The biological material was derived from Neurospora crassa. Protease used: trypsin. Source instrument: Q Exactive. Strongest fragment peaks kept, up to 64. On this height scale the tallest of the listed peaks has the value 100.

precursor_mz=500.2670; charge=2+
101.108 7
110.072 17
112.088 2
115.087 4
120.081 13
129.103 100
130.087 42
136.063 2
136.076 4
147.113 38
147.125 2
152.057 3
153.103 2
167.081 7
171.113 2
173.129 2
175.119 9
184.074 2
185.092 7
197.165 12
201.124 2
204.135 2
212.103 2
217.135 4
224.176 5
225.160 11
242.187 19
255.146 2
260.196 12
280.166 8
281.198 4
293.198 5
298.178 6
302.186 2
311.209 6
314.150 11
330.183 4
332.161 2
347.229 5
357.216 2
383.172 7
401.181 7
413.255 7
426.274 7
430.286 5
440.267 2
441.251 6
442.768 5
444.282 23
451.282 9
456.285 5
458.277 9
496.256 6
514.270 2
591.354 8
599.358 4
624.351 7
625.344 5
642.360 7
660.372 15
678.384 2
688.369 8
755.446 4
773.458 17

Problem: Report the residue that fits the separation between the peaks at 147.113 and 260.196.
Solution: The spacing of 113.083 matches leucine or isoleucine (L/I), whose residue mass is 113.084.

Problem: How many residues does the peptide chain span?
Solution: 8 residues in total.

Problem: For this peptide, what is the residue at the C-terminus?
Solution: Lysine, i.e. K.

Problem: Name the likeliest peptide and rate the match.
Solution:
1. KLS[Phospho]FPSLK, probability 0.99

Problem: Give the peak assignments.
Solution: 129.103 is y1-H2O | 130.087 is y1-NH3 | 147.113 is y1 | 444.282 is y4 | 242.187 is b2 | 773.458 is y7-H3PO4 | 660.372 is y6-H3PO4 | 120.081 is Imm-F | 260.196 is y2 | 314.150 is internal-FPS-H2O | 225.160 is b2-NH3 | 458.277 is b4-H3PO4 | 451.282 is parent-H3PO4++ | 280.166 is internal-PSL-H2O | 591.354 is y5 | 185.092 is internal-PS | 426.274 is y4-H2O | 167.081 is internal-PS-H2O | 101.108 is a1 | 642.360 is b6-H3PO4 | 311.209 is b3-H3PO4 | 298.178 is internal-PSL | 347.229 is y3 | 224.176 is b2-H2O | 755.446 is b7-H3PO4 | 332.161 is internal-FPS | 201.124 is internal-SL | 173.129 is internal-SL-CO

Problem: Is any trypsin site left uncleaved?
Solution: 1: after K1.

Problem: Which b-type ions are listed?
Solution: b2.

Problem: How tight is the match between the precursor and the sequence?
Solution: Against the calculated m/z of 500.2674, the error is -0.7 ppm.

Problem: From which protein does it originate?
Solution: Peroxin/Ferlin domain-containing protein (NCU04604, Q1K6B6), residues 126 to 133.